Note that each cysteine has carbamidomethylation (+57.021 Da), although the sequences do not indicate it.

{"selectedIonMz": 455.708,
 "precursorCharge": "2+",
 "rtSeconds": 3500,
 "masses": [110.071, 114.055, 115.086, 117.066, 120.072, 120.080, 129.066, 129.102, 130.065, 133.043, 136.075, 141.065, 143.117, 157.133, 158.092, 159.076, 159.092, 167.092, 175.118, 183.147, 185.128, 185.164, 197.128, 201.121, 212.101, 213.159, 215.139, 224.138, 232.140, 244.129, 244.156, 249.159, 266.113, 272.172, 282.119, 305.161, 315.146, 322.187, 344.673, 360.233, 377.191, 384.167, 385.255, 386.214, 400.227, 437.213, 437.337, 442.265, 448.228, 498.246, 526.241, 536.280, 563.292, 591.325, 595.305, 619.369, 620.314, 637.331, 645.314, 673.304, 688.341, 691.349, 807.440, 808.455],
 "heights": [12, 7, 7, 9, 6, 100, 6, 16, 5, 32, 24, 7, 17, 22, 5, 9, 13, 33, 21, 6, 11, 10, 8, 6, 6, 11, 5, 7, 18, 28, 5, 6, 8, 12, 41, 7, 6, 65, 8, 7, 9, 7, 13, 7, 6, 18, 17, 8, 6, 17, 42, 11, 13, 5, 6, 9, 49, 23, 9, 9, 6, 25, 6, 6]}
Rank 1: (+42.01)-ACTVDFR, probability 0.99
Modified residues: acetylation on the N-terminus; Molecular formula: C38H59N11O13S; Calculated mass: 909.4015 Da; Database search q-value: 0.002; Precursor neutral mass: 909.401 Da; Residues whose order the peaks leave open: none
Fragment assignments:
- 114.055: b1
- 120.080: imm(F)
- 133.043: imm(C(cam))
- 158.092: y1-NH3
- 175.118: y1
- 305.161: y2-NH3
- 322.187: y2
- 437.213: y3
- 536.280: y4
- 637.331: y5

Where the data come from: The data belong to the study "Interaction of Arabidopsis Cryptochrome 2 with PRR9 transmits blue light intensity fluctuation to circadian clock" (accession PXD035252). The material is from Arabidopsis thaliana. Two-week-old PRR9:PRR9-GFP seedlings, 5 h blue light; GFP-Trap immunoprecipitation, on-bead trypsin digestion; 20 cm EASY-Spray C18 nanoLC, 75 min gradient; Orbitrap Fusion Lumos DDA with HCD; Proteome Discoverer 2.4 with phosphorylation as variable modification. Conditions of this sample: genotype: PRR9:PRR9-GFP transgenic; material: seedlings; treatment: blue light 40 µmol m-2 s-1; time: 5 h blue light from ZT0 (ZT5); medium: MS medium with 3% sucrose; extract: GFP-Trap immunoprecipitation of PRR9-GFP, on-bead trypsin digest. The enzyme used for digestion was trypsin. Spectra were acquired by HCD fragmentation; the instrument was Orbitrap Fusion Lumos.